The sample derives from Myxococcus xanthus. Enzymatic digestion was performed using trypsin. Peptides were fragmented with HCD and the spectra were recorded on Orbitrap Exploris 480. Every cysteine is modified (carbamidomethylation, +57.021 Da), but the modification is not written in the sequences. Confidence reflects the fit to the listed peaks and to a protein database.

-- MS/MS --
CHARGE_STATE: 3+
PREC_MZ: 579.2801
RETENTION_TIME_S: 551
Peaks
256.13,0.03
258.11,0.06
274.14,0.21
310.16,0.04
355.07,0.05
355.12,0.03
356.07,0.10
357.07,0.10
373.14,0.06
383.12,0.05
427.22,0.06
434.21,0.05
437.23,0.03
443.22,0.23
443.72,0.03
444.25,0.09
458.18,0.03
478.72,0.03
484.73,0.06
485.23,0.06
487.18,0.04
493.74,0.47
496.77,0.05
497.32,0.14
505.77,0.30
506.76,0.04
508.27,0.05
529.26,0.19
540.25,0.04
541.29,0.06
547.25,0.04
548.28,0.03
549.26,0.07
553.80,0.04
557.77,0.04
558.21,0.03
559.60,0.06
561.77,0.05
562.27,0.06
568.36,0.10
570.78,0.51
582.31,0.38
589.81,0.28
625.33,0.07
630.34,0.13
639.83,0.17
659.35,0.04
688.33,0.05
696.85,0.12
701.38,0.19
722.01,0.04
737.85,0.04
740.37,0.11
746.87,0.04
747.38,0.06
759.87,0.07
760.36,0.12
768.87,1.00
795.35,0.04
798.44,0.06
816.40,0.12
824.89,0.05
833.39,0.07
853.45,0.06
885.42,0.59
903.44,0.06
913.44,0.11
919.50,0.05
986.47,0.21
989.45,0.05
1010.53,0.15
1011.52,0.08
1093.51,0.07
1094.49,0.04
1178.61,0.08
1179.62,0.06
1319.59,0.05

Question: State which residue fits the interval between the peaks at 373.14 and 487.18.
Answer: Gap of 114.04 observed, consistent with residue mass 114.04 for asparagine (N).

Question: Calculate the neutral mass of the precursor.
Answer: That works out to 1734.818 Da: (m/z − 1.00728) × 3.

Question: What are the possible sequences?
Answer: NEENAPAPDTEAPPRK
Match confidence: 99%

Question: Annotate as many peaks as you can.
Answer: 355.12 b3-H2O, 373.14 b3, 487.18 b4, 496.77 y9-H2O 2+, 497.32 y4, 505.77 y9 2+, 541.29 y10 2+, 558.21 b5, 568.36 y5, 589.81 y11 2+, 625.33 y12 2+, 746.87 y14 2+, 747.38 y14 2+ 13C, 795.35 b15 2+, 798.44 y7, 1010.53 y9, 1178.61 y11